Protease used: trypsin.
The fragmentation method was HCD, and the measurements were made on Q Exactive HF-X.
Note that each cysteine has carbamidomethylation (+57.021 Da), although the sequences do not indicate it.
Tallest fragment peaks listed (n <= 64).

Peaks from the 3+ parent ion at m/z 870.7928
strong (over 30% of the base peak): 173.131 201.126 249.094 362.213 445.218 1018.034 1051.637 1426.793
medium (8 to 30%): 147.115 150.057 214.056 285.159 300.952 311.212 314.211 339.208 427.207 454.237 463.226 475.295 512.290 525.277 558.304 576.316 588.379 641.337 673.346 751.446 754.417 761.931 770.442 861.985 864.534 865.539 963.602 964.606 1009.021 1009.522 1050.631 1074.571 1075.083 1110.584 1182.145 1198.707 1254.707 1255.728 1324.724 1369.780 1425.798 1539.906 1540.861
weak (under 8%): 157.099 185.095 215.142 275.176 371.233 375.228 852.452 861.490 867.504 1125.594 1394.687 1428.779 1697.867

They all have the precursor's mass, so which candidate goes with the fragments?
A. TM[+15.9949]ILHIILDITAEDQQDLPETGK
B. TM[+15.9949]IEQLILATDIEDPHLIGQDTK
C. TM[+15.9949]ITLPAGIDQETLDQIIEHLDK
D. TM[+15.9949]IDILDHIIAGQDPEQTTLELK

C

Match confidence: 0.99
What each peak is:
147.12	y1
185.10	b2-CH4SO
249.09	b2
339.21	int LPAG
375.23	y3
445.22	b4-H2O
454.24	int PAGID
463.23	b4
512.29	y4
558.30	b5-H2O
576.32	b5
641.34	y5
754.42	y6
867.50	y7
1009.02	y18-H2O++
1009.52	y18-NH3++
1018.03	y18++
1074.57	y19++
1110.58	y9
1324.72	y11
Probably mixed in: SIIGNGFSVIYLISQK (2+), giving b2 201.13, y2 275.18, b3 314.21, b4 371.23, y4 475.30, y5 588.38, y6 751.45, y7 864.53, y8 963.60, y9 1050.63, y13 1425.80